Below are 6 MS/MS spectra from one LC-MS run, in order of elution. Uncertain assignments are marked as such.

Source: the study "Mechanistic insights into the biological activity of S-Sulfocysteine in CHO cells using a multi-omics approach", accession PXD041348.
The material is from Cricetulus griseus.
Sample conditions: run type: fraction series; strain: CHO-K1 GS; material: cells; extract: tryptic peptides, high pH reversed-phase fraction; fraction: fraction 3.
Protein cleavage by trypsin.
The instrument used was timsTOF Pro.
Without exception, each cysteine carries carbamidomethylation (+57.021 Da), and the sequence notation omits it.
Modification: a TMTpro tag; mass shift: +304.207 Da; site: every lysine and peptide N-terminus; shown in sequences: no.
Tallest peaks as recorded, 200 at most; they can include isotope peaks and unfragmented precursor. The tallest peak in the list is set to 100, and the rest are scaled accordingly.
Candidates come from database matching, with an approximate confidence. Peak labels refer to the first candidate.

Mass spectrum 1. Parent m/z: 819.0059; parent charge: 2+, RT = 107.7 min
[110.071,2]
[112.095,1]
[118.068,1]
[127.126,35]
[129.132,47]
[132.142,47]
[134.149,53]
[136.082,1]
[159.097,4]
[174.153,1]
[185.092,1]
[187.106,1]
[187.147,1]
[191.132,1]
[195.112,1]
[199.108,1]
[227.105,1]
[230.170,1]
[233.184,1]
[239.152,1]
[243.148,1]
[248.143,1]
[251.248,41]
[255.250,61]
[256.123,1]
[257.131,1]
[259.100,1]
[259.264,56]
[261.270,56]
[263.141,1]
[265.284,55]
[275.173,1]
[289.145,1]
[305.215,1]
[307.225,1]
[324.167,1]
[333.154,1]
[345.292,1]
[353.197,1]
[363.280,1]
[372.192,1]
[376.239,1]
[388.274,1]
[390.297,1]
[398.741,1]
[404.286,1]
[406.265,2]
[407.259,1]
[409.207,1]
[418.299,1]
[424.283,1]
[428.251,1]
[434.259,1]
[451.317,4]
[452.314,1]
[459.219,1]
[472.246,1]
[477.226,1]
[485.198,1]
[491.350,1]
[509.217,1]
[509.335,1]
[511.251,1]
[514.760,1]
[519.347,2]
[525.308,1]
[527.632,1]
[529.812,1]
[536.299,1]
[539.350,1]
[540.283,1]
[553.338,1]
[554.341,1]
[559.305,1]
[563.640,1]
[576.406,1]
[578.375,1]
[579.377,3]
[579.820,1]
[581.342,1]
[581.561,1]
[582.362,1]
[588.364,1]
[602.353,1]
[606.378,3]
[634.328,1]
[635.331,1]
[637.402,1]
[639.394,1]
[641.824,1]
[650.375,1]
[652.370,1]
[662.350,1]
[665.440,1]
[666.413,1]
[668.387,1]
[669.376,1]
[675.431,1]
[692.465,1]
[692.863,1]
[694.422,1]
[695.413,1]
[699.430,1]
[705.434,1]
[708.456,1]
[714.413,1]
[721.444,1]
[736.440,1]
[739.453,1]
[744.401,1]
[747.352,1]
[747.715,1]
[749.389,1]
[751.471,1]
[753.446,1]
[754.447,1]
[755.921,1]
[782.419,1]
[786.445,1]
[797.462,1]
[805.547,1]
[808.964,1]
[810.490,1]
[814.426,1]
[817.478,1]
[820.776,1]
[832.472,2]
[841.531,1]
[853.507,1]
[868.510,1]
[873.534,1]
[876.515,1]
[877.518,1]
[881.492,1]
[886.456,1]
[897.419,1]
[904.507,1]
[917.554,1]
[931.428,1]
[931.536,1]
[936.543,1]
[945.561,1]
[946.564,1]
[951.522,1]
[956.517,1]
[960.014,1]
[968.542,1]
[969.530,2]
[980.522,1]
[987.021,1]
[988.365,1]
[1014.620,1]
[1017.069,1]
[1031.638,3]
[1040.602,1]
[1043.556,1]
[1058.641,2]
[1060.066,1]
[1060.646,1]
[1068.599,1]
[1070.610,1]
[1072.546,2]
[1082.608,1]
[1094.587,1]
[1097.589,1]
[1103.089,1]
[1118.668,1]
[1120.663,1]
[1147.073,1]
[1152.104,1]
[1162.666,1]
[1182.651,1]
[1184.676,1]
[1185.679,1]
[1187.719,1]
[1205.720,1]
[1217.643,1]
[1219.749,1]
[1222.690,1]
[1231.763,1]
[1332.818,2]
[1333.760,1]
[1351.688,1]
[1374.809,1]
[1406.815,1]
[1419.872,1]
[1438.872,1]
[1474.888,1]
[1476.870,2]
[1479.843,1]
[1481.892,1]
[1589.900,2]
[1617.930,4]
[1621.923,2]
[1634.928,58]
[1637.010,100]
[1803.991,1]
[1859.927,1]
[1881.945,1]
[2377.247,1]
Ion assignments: 1637.010 is p, 134.149 is tag reporter, 129.132 is tag reporter, 132.142 is tag reporter, 127.126 is tag reporter, 451.317 is y1, 606.378 is b3, 1031.638 is y6, 579.377 is y2, 406.265 is b1, 832.472 is b5, 1058.641 is b7, 519.347 is b2, 945.561 is b6, 1118.668 is y7, 588.364 is b3-H2O, 917.554 is y5-NH3, 305.215 is cleaved tag, 692.465 is y3, 810.490 is p-NH3²⁺, 805.547 is y4, 491.350 is a2, 1231.763 is y8, 578.375 is a3, 675.431 is y3-NH3, 946.564 is b6 isotope, 1014.620 is y6-NH3
Ranked matches: {"TLSPELIQK": 0.90}
Mass error: -5.1 ppm

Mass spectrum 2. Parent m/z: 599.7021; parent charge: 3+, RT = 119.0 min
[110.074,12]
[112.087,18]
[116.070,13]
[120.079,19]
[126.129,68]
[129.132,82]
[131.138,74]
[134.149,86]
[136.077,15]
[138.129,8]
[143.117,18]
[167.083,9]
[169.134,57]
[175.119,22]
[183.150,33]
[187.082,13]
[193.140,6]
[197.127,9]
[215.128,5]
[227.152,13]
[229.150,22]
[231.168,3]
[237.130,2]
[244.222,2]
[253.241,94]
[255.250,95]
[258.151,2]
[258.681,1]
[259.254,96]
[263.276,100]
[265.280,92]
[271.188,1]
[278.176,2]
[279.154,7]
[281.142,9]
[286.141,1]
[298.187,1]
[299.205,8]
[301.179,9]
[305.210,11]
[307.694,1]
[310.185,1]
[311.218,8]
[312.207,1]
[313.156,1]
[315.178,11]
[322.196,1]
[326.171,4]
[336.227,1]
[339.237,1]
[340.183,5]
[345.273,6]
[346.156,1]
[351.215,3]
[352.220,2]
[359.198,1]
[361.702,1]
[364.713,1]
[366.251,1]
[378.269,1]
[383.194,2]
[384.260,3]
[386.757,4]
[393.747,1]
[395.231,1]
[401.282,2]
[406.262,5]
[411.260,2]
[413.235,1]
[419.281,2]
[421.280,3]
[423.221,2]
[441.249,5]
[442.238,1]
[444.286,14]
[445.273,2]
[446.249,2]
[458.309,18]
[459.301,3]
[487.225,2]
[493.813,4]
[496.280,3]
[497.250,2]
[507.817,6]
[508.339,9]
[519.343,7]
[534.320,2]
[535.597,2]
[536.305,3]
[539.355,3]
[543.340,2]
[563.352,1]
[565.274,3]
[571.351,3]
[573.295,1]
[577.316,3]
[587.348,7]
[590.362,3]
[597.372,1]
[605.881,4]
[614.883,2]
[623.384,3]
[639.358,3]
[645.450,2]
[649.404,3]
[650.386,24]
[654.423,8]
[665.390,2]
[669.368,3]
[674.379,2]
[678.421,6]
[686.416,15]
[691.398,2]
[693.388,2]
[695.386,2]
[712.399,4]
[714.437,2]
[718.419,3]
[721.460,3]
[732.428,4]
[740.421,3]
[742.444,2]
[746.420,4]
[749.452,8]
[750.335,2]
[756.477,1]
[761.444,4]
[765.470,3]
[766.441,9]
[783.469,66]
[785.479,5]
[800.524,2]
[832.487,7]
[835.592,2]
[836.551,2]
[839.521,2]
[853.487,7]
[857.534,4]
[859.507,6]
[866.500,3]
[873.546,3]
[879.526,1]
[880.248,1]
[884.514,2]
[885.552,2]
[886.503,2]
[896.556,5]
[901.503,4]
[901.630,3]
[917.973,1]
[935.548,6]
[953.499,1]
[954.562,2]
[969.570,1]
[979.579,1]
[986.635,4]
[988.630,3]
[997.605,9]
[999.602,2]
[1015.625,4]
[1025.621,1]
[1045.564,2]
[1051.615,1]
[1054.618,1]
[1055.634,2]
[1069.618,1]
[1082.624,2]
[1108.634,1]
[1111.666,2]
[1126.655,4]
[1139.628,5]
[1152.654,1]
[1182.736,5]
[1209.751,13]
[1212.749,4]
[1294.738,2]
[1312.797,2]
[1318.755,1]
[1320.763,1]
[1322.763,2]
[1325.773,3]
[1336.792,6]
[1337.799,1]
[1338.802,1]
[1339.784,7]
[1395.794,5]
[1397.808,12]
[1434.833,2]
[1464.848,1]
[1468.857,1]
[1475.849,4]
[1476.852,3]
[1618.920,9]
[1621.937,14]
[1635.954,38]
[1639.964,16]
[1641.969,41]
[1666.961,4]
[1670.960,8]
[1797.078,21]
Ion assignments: 134.149 is tag reporter, 129.132 is tag reporter, 131.138 is tag reporter, 126.129 is tag reporter, 783.469 is y7, 175.119 is y1, 458.309 is y4, 112.087 is imm(R-NH3), 686.416 is y6, 997.605 is y9, 766.441 is y7-NH3, 654.423 is b3-NH3, 1339.784 is b9, 587.348 is y5, 507.817 is b6²⁺, 1336.792 is y12, 896.556 is y8, 605.881 is b8²⁺, 1126.655 is y10, 765.470 is y7-H2O, 384.260 is y3-NH3, 884.514 is b5-NH3, 401.282 is y3, 1322.763 is b9-NH3, 1111.666 is b7, 336.227 is b3²⁺, 1337.799 is y12 isotope, 879.526 is y8-NH3, 1338.802 is y12 2nd isotope, 1108.634 is y10-H2O, 597.372 is b8-NH3²⁺, 1318.755 is y12-H2O, 979.579 is y9-H2O
Ranked matches: {"RPLETLPVEGLIR": 0.90}
Mass error: +0.0 ppm

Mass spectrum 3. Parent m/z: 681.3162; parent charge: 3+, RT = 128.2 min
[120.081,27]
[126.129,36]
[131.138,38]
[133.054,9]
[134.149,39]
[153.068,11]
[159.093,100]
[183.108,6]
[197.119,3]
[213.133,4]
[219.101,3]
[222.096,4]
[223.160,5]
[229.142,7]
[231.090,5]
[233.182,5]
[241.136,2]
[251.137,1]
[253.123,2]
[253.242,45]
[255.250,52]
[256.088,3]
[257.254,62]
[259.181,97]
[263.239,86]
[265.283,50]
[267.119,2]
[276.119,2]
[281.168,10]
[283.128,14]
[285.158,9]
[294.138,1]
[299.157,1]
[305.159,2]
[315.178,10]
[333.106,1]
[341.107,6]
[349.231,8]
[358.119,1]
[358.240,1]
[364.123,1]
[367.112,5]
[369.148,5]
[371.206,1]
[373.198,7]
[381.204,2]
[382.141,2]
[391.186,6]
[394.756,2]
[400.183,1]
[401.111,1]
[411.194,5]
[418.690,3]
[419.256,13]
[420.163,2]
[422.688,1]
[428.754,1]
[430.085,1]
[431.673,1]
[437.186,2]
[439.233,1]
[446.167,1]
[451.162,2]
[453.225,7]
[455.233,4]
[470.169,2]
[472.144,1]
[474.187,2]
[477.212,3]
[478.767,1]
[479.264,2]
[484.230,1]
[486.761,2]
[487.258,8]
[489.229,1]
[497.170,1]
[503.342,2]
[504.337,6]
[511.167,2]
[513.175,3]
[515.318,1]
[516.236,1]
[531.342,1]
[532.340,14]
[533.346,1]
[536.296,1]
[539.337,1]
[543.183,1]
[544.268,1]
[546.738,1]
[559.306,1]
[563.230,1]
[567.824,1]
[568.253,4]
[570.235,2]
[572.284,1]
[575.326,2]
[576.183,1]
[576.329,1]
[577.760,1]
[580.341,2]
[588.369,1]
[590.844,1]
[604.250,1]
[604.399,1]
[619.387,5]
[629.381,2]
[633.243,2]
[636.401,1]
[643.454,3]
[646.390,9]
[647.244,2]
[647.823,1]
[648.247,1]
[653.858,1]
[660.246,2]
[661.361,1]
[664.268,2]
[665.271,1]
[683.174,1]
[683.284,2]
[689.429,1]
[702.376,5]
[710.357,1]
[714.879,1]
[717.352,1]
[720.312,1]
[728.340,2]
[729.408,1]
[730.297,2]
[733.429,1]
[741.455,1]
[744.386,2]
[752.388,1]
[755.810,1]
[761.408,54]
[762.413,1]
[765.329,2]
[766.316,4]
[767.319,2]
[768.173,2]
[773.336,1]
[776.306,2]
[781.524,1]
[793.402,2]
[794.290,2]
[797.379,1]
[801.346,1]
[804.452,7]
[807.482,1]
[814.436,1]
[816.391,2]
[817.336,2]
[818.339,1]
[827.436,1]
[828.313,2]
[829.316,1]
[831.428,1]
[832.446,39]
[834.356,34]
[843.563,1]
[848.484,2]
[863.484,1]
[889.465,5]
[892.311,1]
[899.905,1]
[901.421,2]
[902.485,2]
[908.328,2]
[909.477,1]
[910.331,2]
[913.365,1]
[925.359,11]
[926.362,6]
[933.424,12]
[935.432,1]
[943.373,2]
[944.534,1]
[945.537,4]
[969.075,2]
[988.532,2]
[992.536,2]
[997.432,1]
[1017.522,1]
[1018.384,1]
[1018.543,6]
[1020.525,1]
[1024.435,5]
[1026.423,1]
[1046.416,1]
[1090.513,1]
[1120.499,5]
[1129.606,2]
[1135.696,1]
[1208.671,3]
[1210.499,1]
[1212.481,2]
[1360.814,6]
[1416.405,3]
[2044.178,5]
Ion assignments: 159.093 is imm(W), 761.408 is b4, 832.446 is b5, 134.149 is tag reporter, 131.138 is tag reporter, 126.129 is tag reporter, 120.081 is imm(F), 532.340 is b2, 419.256 is b1, 925.359 is y7, 646.390 is b3, 453.225 is y3, 804.452 is a5, 926.362 is y7 isotope, 1018.543 is b6, 504.337 is a2, 1024.435 is y8, 568.253 is y4, 305.159 is y2-NH3, 765.329 is y6, 744.386 is b4-NH3, 276.119 is y4-NH3²⁺, 908.328 is y7-NH3, 515.318 is b2-NH3, 814.436 is b5-H2O, 762.413 is b4 isotope, 755.810 is y12²⁺, 1210.499 is y9, 533.346 is b2 isotope, 358.119 is internal-CT[-18.0106]N
Ranked matches: {"NINDAWVCT[-18.0106]NDMFR": 0.80}

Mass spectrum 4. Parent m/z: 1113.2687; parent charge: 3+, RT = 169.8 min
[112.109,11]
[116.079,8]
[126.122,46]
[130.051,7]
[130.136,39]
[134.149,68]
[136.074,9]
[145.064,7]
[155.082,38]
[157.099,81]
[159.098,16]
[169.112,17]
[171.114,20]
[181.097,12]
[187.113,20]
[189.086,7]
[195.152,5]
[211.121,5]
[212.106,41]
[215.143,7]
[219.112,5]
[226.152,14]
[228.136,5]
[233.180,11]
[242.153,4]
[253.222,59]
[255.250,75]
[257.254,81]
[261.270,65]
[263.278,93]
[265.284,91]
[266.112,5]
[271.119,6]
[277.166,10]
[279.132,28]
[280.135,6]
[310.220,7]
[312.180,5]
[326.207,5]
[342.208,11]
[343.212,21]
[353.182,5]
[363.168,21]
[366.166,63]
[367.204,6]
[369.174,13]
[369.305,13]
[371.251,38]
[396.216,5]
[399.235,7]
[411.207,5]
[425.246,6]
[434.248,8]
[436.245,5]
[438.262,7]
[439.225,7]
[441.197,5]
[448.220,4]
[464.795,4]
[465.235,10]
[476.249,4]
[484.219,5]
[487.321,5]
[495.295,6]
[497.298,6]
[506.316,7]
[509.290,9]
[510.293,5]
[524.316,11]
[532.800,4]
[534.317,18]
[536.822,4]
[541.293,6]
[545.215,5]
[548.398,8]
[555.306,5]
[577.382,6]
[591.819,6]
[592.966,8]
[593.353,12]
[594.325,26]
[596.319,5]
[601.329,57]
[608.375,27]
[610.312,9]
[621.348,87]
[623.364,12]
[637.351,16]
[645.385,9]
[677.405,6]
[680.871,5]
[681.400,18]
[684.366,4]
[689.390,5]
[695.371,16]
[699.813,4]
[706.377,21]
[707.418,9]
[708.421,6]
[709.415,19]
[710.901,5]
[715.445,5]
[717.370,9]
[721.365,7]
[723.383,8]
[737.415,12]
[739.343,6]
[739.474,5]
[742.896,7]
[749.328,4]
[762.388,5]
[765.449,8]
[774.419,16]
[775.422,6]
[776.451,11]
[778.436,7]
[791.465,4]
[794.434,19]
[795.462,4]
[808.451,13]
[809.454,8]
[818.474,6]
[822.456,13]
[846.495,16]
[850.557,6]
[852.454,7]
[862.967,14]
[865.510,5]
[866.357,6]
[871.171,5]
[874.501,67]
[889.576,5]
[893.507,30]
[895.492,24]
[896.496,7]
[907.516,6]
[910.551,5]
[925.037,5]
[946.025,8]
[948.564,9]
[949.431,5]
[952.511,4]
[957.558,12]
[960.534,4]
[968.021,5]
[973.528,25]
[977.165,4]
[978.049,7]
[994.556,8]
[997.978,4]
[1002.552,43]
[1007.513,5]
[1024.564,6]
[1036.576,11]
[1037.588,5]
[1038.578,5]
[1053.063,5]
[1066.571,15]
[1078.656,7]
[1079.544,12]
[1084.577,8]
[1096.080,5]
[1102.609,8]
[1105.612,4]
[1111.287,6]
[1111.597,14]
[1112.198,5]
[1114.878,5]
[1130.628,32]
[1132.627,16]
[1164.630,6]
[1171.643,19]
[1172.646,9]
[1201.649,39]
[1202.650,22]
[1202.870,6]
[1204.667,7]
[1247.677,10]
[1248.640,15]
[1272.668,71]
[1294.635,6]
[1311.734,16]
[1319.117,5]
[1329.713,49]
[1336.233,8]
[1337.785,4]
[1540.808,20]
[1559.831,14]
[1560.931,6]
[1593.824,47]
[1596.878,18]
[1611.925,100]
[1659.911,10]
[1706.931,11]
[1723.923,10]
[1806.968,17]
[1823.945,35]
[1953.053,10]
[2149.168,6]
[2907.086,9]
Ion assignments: 621.348 is b4, 1272.668 is b11, 134.149 is tag reporter, 874.501 is b7, 366.166 is y3, 1329.713 is b12, 1593.824 is b16-H2O, 126.122 is tag reporter, 1002.552 is b8, 130.136 is tag reporter, 1201.649 is b10, 1130.628 is b9, 279.132 is y2, 973.528 is y10, 1202.650 is b10 isotope, 1540.808 is b15, 1171.643 is y12, 534.317 is b3, 1806.968 is b18-NH3, 846.495 is a7, 1706.931 is b17-H2O, 1953.053 is b19, 465.235 is y4, 136.074 is imm(Y), 1172.646 is y12 isotope, 506.316 is a3, 2149.168 is b21-H2O, 280.135 is y2 isotope, 495.295 is internal-PGGALV, 228.136 is internal-GGL, 353.182 is internal-PTPG
Ranked matches: {"GTASPGVQQAAGPGGALVELTPTPGGLALVSPY": 0.90}
Mass error: -1.4 ppm

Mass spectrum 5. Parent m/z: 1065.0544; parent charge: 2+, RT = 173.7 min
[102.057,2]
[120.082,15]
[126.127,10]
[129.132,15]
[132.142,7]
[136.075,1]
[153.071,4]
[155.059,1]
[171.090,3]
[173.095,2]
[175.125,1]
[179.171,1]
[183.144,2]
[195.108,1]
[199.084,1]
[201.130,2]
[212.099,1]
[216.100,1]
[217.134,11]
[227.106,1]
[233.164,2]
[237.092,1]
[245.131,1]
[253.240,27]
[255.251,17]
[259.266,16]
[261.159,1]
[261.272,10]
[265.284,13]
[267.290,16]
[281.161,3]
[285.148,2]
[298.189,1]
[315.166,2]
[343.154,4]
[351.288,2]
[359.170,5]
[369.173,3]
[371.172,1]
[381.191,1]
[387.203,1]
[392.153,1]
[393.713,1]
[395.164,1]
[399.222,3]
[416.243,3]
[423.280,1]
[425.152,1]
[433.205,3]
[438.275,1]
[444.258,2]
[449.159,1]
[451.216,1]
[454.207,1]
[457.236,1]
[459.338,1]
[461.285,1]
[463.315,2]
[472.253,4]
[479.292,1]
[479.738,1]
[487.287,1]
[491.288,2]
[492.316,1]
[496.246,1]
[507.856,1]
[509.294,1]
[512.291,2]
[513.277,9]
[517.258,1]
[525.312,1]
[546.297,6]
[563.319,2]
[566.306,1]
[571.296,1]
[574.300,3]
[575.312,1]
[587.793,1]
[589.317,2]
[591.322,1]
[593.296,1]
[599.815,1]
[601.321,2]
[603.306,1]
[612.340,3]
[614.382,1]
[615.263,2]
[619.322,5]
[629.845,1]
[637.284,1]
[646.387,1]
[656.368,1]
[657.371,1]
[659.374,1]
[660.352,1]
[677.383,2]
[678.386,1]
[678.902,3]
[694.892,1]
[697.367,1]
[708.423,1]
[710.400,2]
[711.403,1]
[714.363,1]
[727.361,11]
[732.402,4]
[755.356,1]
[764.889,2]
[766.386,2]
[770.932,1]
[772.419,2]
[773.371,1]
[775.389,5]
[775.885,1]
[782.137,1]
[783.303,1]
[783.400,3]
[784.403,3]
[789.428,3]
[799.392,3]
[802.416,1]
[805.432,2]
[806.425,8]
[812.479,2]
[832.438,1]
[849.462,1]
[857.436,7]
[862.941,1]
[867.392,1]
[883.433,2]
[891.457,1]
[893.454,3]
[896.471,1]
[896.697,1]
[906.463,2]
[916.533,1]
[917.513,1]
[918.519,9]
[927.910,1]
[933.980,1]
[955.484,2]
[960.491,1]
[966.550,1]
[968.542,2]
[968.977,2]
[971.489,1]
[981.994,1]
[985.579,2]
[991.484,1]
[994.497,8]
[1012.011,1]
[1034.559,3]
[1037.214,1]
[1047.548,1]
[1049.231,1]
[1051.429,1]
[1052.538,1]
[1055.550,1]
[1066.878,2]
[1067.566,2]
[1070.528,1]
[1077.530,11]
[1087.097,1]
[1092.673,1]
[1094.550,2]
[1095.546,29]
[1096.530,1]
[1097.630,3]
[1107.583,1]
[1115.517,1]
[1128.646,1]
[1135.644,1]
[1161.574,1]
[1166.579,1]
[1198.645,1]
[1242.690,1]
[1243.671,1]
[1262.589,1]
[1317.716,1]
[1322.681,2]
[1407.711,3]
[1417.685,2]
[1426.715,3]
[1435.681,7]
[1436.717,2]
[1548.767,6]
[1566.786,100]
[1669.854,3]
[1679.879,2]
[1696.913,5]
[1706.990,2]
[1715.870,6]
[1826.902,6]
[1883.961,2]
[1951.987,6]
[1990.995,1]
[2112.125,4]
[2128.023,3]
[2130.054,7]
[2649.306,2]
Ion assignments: 1566.786 is b12, 1095.546 is b8, 129.132 is tag reporter, 120.082 is imm(F), 1077.530 is b8-H2O, 126.127 is tag reporter, 994.497 is b7, 806.425 is b5, 1435.681 is b11-H2O, 132.142 is tag reporter, 546.297 is y5-NH3, 1548.767 is b12-H2O, 359.170 is internal-PFN, 619.322 is internal-PFNLF, 732.402 is internal-PFNLFI, 472.253 is internal-PFNL, 416.243 is y4, 399.222 is y4-NH3, 1034.559 is y9, 893.454 is b6, 563.319 is y5, 1883.961 is b15, 677.383 is b4, 678.386 is b4 isotope, 659.374 is b4-H2O
Ranked matches: {"VEGSESTTPFNLFIGNL": 0.99}
Mass error: -3.3 ppm

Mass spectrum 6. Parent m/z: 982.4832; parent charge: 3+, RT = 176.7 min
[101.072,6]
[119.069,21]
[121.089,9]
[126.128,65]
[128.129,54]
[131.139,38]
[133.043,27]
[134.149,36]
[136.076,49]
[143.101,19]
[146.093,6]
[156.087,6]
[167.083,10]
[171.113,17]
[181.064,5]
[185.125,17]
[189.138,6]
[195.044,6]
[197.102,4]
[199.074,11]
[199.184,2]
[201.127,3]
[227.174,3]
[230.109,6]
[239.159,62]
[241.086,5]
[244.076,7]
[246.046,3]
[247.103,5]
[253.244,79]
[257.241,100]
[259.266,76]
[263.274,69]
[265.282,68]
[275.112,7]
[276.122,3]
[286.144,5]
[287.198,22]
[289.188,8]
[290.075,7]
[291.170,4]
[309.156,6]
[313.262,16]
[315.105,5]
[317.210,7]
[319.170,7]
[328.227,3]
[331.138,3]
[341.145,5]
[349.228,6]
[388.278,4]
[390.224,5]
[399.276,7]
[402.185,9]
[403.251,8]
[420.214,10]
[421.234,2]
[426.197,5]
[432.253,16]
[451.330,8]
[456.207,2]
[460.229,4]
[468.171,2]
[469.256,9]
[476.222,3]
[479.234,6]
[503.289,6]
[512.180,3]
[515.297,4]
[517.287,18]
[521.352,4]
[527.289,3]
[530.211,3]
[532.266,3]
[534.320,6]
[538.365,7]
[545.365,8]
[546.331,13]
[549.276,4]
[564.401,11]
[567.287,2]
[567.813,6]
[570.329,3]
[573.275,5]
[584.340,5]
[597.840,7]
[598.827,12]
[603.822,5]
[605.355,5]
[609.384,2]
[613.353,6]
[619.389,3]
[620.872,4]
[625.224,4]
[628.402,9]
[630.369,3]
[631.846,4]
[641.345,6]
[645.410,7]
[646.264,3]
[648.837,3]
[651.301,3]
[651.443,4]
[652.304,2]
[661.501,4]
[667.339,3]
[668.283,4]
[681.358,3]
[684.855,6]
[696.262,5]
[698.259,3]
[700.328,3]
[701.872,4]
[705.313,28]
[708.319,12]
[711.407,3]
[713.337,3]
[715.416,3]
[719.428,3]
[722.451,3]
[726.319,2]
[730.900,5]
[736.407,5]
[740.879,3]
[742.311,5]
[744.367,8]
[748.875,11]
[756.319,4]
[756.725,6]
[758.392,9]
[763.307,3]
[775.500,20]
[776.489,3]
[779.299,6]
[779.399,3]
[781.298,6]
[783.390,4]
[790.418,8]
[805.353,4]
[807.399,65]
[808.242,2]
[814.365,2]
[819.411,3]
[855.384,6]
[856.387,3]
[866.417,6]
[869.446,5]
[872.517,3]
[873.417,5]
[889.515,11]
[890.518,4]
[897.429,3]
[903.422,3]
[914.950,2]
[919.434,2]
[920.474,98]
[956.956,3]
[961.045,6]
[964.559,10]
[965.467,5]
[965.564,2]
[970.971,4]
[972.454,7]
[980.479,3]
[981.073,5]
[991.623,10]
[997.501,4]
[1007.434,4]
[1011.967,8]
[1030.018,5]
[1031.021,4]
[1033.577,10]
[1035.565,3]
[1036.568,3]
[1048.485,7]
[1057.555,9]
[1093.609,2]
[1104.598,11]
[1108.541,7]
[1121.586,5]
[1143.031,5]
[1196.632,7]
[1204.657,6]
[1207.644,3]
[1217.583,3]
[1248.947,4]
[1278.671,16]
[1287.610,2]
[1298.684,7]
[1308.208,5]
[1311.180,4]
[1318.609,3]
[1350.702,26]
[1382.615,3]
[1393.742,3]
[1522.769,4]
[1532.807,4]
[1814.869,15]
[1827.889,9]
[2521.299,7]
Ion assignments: 920.474 is b6, 126.128 is tag reporter, 807.399 is b5, 128.129 is tag reporter, 136.076 is imm(Y), 131.139 is tag reporter, 134.149 is tag reporter, 705.313 is y6, 133.043 is imm(C(cam)), 1350.702 is b10-H2O, 708.319 is b4, 1033.577 is b7, 1196.632 is b8, 101.072 is imm(Q), 573.275 is y5-NH3, 651.301 is b3, 779.399 is a5, 652.304 is b3 isotope
Ranked matches: {"DCAGVILYTAECATQVALDGIQCL": 0.90}
Mass error: -0.9 ppm | Protein's organism: Cricetulus griseus